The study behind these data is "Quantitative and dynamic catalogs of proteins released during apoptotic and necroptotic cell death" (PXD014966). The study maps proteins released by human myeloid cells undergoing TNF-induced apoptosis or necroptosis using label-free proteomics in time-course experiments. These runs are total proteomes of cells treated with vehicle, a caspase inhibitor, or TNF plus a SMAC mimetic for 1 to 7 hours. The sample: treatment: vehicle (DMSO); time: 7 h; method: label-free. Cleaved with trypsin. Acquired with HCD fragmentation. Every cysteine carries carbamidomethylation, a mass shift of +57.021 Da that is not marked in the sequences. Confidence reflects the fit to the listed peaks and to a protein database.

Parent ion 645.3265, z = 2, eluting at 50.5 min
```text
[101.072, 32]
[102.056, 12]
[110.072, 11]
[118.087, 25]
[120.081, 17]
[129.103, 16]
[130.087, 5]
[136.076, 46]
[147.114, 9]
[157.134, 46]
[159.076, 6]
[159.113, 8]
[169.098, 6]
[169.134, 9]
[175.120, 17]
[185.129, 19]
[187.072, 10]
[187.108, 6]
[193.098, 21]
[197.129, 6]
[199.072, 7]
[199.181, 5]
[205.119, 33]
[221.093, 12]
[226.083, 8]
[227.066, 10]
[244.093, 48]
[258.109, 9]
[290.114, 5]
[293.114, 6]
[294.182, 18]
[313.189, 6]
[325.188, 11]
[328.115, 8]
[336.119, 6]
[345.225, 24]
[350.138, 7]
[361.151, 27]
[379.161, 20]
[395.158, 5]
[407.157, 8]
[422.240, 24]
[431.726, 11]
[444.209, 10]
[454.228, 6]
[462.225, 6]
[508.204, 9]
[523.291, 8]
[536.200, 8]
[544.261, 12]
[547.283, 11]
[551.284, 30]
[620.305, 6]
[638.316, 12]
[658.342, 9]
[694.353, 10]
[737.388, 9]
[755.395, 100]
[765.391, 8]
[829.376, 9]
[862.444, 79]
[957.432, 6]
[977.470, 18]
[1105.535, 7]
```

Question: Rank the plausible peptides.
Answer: AIQDPAFSDGIR [99%]

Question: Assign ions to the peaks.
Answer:
imm Q	101.072
imm F	120.081
a2	157.134
y1	175.120
b2	185.129
b3	313.189
y3	345.225
int. FSD	350.138
y8 2+	431.726
int. IQDP	454.228
y10-H2O 2+	544.261
y5	547.283
y6	694.353
y7	765.391
y8	862.444
y9	977.470
y10	1105.535
Probable second peptide in the scan: ADGYEPPVQESV, 2+, precursor 645.80. Ions: y1 118.087, b2 187.072, y2 205.119, b3 244.093, b4 407.157, b5 536.200, y6 658.342, y7 755.395, b8 829.376, b9 957.432